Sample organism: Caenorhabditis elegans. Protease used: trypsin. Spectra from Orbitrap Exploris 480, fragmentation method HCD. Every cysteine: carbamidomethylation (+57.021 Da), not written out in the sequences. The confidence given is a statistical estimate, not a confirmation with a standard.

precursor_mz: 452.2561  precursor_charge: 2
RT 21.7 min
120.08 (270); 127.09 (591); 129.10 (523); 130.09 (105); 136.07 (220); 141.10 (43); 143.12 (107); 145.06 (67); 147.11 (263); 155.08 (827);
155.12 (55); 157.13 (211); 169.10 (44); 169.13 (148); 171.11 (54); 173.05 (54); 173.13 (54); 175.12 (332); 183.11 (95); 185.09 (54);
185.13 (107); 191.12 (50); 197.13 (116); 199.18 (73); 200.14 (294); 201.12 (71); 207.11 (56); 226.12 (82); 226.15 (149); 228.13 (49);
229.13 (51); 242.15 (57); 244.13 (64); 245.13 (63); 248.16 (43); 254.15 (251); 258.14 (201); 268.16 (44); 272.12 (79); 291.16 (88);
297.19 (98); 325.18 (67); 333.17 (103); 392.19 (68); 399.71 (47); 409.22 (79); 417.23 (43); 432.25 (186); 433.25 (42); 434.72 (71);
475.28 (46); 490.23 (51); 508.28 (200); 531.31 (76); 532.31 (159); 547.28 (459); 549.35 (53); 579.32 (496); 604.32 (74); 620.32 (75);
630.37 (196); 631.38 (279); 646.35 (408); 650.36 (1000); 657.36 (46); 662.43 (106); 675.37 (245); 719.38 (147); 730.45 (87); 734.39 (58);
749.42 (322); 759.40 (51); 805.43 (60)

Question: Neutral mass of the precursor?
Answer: M = (m/z − 1.00728) × 2 = 902.498 Da.

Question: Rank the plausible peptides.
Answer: GPVAAVYAR [99%]

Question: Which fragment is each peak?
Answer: 175.12 (y1) | 409.22 (y3) | 508.28 (y4) | 579.32 (y5) | 650.36 (y6) | 749.42 (y7) | 155.08 (b2) | 254.15 (b3) | 325.18 (b4) | 229.13 (y2-NH3) | 392.19 (y3-NH3) | 127.09 (a2) | 226.15 (a3) | 297.19 (a4) | 143.12 (internal VA-CO) | 169.13 (internal PV-CO) | 171.11 (internal VA) | 197.13 (internal PV) | 242.15 (internal VAA) | 136.07 (imm. Y)

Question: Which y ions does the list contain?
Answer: y1, y3, y4, y5, y6 and y7.

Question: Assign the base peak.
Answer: m/z 650.36, ion y6, the last 6 residues (AAVYAR), charge 1+.

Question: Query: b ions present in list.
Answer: b2, b3 and b4.

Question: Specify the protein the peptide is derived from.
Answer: Ack-related non-receptor tyrosine kinase (ark-1, G5EBZ8), residues 704 to 712.